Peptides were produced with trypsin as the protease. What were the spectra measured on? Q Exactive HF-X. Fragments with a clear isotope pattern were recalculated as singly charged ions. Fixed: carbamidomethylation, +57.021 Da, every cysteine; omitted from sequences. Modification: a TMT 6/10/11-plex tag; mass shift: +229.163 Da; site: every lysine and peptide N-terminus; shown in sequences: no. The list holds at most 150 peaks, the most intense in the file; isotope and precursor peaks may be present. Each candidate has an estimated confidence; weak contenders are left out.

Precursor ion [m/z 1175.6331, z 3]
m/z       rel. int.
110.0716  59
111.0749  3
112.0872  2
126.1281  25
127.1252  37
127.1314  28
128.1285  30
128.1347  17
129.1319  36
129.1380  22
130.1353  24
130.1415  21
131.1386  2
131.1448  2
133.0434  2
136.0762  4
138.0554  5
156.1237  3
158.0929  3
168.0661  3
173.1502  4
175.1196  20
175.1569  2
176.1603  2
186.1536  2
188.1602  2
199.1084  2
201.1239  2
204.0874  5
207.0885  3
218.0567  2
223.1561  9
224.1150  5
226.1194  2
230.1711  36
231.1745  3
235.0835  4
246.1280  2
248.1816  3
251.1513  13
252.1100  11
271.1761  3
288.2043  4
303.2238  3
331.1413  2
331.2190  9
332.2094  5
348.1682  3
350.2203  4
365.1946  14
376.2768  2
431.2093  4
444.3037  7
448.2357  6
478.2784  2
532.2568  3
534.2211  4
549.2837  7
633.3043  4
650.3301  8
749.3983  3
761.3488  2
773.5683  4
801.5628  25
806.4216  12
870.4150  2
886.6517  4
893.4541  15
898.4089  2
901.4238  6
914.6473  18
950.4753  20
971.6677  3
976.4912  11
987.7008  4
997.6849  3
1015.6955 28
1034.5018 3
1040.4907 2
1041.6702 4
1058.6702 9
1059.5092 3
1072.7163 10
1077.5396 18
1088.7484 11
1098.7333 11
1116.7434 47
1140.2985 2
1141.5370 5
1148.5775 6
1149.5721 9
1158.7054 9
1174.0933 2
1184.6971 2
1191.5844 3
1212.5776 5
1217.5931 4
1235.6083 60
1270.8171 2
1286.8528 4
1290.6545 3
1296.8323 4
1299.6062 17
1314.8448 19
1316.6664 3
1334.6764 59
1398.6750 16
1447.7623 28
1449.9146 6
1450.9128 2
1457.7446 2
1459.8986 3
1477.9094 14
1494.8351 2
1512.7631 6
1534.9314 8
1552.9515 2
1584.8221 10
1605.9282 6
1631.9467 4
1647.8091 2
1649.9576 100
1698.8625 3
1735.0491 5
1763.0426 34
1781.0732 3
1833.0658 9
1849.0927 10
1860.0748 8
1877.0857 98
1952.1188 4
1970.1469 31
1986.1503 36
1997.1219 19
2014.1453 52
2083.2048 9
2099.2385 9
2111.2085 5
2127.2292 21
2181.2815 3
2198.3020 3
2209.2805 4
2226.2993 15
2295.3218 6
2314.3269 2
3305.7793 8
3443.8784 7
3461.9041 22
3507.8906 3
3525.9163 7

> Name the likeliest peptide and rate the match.
TLKLTTPTYGDLNHLVSATM[+15.9949]SGVTTCLR, 0.99

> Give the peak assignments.
175.1196 [y1+] | 288.2043 [y2+] | 448.2357 [y3+] | 549.2837 [y4+] | 650.3301 [y5+] | 749.3983 [y6+] | 806.4216 [y7+] | 893.4541 [y8+] | 1040.4907 [y9+] | 1141.5370 [y10+] | 1212.5776 [y11+] | 1299.6062 [y12+] | 1398.6750 [y13+] | 331.2190 [b1+] | 444.3037 [b2+] | 801.5628 [b3+] | 914.6473 [b4+] | 1015.6955 [b5+] | 1116.7434 [b6+] | 1314.8448 [b8+] | 1477.9094 [b9+] | 1534.9314 [b10+] | 1649.9576 [b11+] | 1763.0426 [b12+] | 1877.0857 [b13+] | 2014.1453 [b14+] | 2127.2292 [b15+] | 2226.2993 [b16+] | 158.0929 [y1-NH3+] | 271.1761 [y2-NH3+] | 431.2093 [y3-NH3+] | 532.2568 [y4-NH3+] | 633.3043 [y5-NH3+] | 976.4912 [y9-CH4SO+] | 1077.5396 [y10-CH4SO+] | 1148.5775 [y11-CH4SO+] | 1235.6083 [y12-CH4SO+] | 1334.6764 [y13-CH4SO+] | 1447.7623 [y14-CH4SO+] | 1584.8221 [y15-CH4SO+] | 1698.8625 [y16-CH4SO+] | 997.6849 [b5-H2O+] | 1098.7333 [b6-H2O+] | 1296.8323 [b8-H2O+] | 1459.8986 [b9-H2O+] | 1631.9467 [b11-H2O+] | 1860.0748 [b13-NH3+] | 1997.1219 [b14-NH3+] | 2209.2805 [b16-NH3+] | 2295.3218 [b17-H2O+] | 303.2238 [a1+] | 773.5683 [a3+] | 886.6517 [a4+] | 987.7008 [a5+] | 1088.7484 [a6+] | 1286.8528 [a8+] | 1449.9146 [a9+] | 1735.0491 [a12+] | 1849.0927 [a13+] | 1986.1503 [a14+] | 2099.2385 [a15+] | 2198.3020 [a16+] | 199.1084 [int TP] | 201.1239 [int VT] | 223.1561 [int HL-CO] | 224.1150 [int NH-CO] | 251.1513 [int HL] | 252.1100 [int NH] | 350.2203 [int HLV] | 365.1946 [int LNH] | 478.2784 [int LNHL] | 534.2211 [int PTYGD] | 110.0716 [imm(H)] | 112.0872 [imm(R-NH3)] | 133.0434 [imm(C(cam))] | 136.0762 [imm(Y)] | 230.1711 [cleaved tag] | 126.1281 [reporter] | 127.1252 [reporter] | 127.1314 [reporter] | 128.1285 [reporter] | 128.1347 [reporter] | 129.1319 [reporter] | 129.1380 [reporter] | 130.1353 [reporter] | 130.1415 [reporter] | 131.1386 [reporter] | 131.1448 [reporter] | 111.0749 [imm(H) iso1] | 231.1745 [cleaved tag iso1] | 1450.9128 [a9+ iso1]

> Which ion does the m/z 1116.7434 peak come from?
That peak, m/z 1116.7434, is b6+: the first 6 residues (TLKLTT), charge 1+.

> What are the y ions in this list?
y1, y2, y3, y4, y5, y6, y7, y8, y9, y10, y11, y12 and y13.

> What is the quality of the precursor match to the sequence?
Theoretical m/z = 1175.6334, thus error = -0.3 ppm.

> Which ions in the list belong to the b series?
b1, b2, b3, b4, b5, b6, b8, b9, b10, b11, b12, b13, b14, b15 and b16.